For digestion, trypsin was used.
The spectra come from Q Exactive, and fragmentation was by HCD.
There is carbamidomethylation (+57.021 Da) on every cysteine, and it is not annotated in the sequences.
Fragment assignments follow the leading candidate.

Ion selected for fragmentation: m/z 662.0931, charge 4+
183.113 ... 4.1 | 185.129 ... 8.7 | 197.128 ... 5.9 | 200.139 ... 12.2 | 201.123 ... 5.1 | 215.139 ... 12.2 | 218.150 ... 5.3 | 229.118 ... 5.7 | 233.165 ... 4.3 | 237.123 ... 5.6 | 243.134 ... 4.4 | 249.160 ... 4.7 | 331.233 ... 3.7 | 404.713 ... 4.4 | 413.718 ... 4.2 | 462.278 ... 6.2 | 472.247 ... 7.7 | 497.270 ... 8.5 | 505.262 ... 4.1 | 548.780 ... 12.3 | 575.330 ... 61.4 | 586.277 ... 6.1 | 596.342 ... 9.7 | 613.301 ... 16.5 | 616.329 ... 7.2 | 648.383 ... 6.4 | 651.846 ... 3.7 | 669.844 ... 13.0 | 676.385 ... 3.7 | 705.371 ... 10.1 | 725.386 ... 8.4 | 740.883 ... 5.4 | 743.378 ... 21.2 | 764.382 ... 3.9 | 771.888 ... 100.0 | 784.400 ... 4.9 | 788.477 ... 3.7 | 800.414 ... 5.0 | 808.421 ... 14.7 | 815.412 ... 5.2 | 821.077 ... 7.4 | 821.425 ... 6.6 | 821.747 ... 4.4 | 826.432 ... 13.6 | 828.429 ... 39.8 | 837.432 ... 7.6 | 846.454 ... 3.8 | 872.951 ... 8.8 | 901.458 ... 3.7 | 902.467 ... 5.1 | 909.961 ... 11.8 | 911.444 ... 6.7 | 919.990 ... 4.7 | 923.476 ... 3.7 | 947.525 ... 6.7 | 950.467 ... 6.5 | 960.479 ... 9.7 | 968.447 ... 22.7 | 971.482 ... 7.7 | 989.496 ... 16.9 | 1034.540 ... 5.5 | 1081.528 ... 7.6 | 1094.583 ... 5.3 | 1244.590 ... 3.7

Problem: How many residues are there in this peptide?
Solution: Length: 25 residues.

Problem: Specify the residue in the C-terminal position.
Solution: K, lysine.

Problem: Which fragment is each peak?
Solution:
| m/z | ion |
|---|---|
| 218.150 | y2 |
| 331.233 | y3 |
| 462.278 | y4 |
| 648.383 | y6 |
| 947.525 | y9 |
| 1094.583 | y10 |
| 616.329 | y11(2+) |
| 651.846 | y12(2+) |
| 837.432 | y15(2+) |
| 872.951 | y16(2+) |
| 923.476 | y17(2+) |
| 821.077 | y23(3+) |
| 185.129 | b2 |
| 800.414 | b8 |
| 901.458 | b9 |
| 200.139 | y2-H2O |
| 201.123 | y2-NH3 |
| 828.429 | y15-H2O(2+) |

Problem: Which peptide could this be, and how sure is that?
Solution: ALDDKGSLTAEELAHFAEVSVMLAK
ID confidence: 99%
Apparently also in the isolation window: DKGPVVETYIGFIESYRDPFGVR/4 at m/z 661.84, with b5 497.270, y5 575.330, b6 596.342, b7 725.386, b8 826.432, y7 846.454, b9 989.496